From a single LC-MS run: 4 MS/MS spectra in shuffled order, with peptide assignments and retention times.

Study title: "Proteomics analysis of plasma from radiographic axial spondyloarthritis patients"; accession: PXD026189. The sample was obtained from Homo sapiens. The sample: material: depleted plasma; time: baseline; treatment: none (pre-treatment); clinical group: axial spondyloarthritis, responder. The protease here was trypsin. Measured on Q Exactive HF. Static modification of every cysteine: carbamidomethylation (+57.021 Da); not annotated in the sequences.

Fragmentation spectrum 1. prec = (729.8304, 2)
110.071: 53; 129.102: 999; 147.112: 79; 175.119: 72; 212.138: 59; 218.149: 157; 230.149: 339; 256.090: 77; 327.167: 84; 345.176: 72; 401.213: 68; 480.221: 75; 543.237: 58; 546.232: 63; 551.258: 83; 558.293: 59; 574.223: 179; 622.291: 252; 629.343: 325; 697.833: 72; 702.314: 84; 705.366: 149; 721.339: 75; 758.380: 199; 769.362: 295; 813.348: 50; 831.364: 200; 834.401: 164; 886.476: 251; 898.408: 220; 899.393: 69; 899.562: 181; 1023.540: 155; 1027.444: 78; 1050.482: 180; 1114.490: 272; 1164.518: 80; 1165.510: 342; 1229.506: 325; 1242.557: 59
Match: TKN[Deamidated]SEEFAAAM[Oxidation]SR
Reliability: 0.99
Peaks accounted for: y1+ 175.12 | b2-H2O+ 212.14 | b2+ 230.15 | b3-H2O+ 327.17 | b3+ 345.18 | y4+ 480.22 | b5-H2O+ 543.24 | y5+ 551.26 | y6-CH4SO+ 558.29 | y6+ 622.29 | prec-CH4SO++ 697.83 | y7-CH4SO+ 705.37 | y7+ 769.36 | y8-CH4SO+ 834.40 | y8+ 898.41 | y9+ 1027.44 | b10+ 1050.48 | y10+ 1114.49 | y11-CH4SO+ 1165.51 | y11+ 1229.51
Recorded at 18.4 min

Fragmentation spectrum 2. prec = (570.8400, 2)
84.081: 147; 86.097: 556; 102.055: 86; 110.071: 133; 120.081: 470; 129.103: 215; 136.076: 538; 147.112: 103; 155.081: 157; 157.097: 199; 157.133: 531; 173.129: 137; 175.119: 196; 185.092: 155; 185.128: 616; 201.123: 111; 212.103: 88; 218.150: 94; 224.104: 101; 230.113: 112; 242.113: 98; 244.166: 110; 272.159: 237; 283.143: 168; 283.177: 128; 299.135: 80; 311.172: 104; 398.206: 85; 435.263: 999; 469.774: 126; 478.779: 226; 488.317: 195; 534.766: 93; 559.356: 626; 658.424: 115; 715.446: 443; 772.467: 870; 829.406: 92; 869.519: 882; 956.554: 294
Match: ALSPGGVASLLR
Reliability: 0.99
Peaks accounted for: imm. L/I 86.10 | internal GV-CO 129.10 | internal PG 155.08 | internal GV 157.10 | a2+ 157.13 | internal LS-CO 173.13 | y1+ 175.12 | internal SP 185.09 | b2+ 185.13 | internal LS 201.12 | internal PGG 212.10 | internal SPG-H2O 224.10 | internal SPG 242.11 | a3+ 244.17 | b3+ 272.16 | internal SPGG 299.14 | internal PGGV 311.17 | y9++ 435.26 | y10-H2O++ 469.77 | y10++ 478.78 | y4+ 488.32 | y5+ 559.36 | y6+ 658.42 | y7+ 715.45 | y8+ 772.47 | y9+ 869.52 | y10+ 956.55
Recorded at 67.3 min

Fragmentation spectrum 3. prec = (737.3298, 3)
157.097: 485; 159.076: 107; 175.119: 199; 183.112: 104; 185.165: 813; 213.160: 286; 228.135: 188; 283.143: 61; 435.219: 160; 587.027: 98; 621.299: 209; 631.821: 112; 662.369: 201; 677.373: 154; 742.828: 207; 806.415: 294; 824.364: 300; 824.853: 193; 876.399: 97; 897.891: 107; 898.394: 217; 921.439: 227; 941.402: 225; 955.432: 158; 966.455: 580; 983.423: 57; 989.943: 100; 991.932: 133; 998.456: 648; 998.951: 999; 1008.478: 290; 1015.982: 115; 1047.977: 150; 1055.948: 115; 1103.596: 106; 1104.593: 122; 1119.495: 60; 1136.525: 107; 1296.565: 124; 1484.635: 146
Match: VGATSFYSTCQSN[Deamidated]GKWSNSK
Reliability: 0.99
Peaks accounted for: b2+ 157.10 | b3+ 228.14 | y4+ 435.22 | y5+ 621.30 | y13++ 742.83 | y7+ 806.42 | y14++ 824.36 | y15++ 897.89 | y15++ isotope 898.39 | y8+ 921.44 | y16++ 941.40 | y17-NH3++ 983.42 | y17++ 991.93 | y9+ 1008.48 | y19++ 1055.95 | y10-NH3+ 1119.50 | y10+ 1136.53 | y11+ 1296.57 | y13+ 1484.64
Recorded at 40.3 min

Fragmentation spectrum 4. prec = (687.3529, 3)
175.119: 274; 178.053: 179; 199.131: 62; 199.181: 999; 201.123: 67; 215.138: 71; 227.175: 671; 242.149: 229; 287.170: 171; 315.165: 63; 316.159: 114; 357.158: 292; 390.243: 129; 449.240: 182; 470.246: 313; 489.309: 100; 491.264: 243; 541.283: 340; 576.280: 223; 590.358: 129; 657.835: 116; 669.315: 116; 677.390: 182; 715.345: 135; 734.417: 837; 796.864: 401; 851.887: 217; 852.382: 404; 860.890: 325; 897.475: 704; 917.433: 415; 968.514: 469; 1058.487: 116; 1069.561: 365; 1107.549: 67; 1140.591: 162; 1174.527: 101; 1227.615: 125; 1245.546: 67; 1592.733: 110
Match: LLLQM[Dioxidation]DSSATAYGSTVSKR
Reliability: 0.90
Peaks accounted for: y1+ 175.12 | a2+ 199.18 | internal TV 201.12 | b2+ 227.18 | internal LQ 242.15 | y5-NH3++ 287.17 | y3+ 390.24 | y8++ 449.24 | y4+ 489.31 | y5+ 590.36 | y13++ 657.84 | y6+ 677.39 | y14++ 715.35 | y7+ 734.42 | y15++ 796.86 | y16-H2O++ 851.89 | y16-NH3++ 852.38 | y16++ 860.89 | y8+ 897.48 | y17++ 917.43 | y9+ 968.51 | y10+ 1069.56 | y11+ 1140.59 | y12+ 1227.62 | y15+ 1592.73
Recorded at 45.4 min